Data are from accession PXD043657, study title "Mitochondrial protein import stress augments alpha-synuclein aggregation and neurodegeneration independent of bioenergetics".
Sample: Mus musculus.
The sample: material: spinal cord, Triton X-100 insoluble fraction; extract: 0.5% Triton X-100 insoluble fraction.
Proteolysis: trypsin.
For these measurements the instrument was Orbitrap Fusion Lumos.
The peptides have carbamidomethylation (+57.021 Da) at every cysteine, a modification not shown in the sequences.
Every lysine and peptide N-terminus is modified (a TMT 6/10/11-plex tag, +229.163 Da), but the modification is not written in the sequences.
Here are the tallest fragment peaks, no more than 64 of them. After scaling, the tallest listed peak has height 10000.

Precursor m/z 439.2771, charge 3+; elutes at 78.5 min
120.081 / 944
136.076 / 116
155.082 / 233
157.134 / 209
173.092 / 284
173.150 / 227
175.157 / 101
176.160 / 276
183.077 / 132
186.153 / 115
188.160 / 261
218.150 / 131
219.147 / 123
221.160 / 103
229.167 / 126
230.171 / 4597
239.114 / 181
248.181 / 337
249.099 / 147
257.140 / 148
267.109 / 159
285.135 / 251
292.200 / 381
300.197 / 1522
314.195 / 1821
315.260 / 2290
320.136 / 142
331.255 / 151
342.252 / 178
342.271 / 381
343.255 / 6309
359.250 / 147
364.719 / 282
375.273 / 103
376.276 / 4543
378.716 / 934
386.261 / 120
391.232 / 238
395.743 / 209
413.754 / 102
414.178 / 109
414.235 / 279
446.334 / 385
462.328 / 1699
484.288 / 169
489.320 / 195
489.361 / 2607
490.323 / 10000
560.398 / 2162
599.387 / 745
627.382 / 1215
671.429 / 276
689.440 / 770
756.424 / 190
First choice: IFHEALK (prob. 99%)
Monoisotopic mass: 1314.8066 Da | Precursor error: +2.2 ppm | Share of listed intensity explained: 85% | Bond coverage: 6 of 6 | Source protein: Small ribosomal subunit protein uS7m (Mrps7, Q80X85) | Taxon: Mus musculus | Order not shown by the fragments: none
Peak identities:
ion	m/z
y1	376.276
y2	489.361
y3	560.398
y4	689.440
y5++	413.754
b1	343.255
b2	490.323
b3	627.382
b3++	314.195
b4	756.424
b4++	378.716
b5++	414.235
y1-NH3	359.250
y4-H2O	671.429
a1	315.260
a2	462.328
a3	599.387
int. HE-CO	239.114
int. HE-H2O	249.099
int. FH-CO	257.140
int. HE	267.109
int. FH	285.135
int. FHE	414.178
imm F	120.081
cleaved tag	230.171